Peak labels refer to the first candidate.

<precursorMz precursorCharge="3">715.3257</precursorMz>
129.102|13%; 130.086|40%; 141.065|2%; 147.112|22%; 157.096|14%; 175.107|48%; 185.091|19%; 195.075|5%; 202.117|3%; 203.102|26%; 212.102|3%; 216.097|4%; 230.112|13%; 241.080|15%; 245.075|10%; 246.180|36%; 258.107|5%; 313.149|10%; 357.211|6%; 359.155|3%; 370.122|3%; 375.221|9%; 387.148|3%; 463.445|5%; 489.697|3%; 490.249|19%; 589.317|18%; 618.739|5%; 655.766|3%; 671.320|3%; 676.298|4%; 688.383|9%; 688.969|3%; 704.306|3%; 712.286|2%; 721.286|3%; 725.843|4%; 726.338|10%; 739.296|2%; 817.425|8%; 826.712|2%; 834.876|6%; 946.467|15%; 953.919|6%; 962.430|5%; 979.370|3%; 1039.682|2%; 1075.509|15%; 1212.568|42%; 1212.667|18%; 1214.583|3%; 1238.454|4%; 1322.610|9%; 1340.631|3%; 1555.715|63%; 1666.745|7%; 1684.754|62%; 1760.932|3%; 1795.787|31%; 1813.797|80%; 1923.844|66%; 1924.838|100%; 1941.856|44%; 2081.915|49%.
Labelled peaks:
mz,ion
129.102,y1-H2O
130.086,y1-NH3
147.112,y1
175.107,a2
185.091,b2-H2O
202.117,int TQ-CO
203.102,b2
212.102,int TQ-H2O
216.097,int SQ
230.112,int TQ
245.075,int DE
246.180,y2
258.107,int QE
313.149,b3-H2O
357.211,y3-H2O
359.155,int TQE
375.221,y3
387.148,int QEE
490.249,y4
589.317,y5
688.383,y6
725.843,y12-H2O++
726.338,y12-NH3++
817.425,y7
946.467,y8
962.430,y16-H2O++
1075.509,y9
1212.568,y10
1322.610,y11-H2O
1340.631,y11
1555.715,y13
1666.745,y14-H2O
1684.754,y14
1795.787,y15-H2O
1813.797,y15
1923.844,y16-H2O
1924.838,y16-NH3
1941.856,y16
Leading candidate: TTQEESQQHEEEVVDEVK, 99%
Chemical formula: C87H138N24O39
Theoretical neutral mass: 2142.9553 Da
Mass error: -0.0 ppm
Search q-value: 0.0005

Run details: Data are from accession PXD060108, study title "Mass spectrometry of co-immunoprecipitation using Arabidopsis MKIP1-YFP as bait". In terms of species, the sample is from Arabidopsis thaliana. The proteins had been digested by trypsin. Spectra from Q Exactive. Processing: isotope clusters collapsed and converted to charge 1; other peaks left as measured.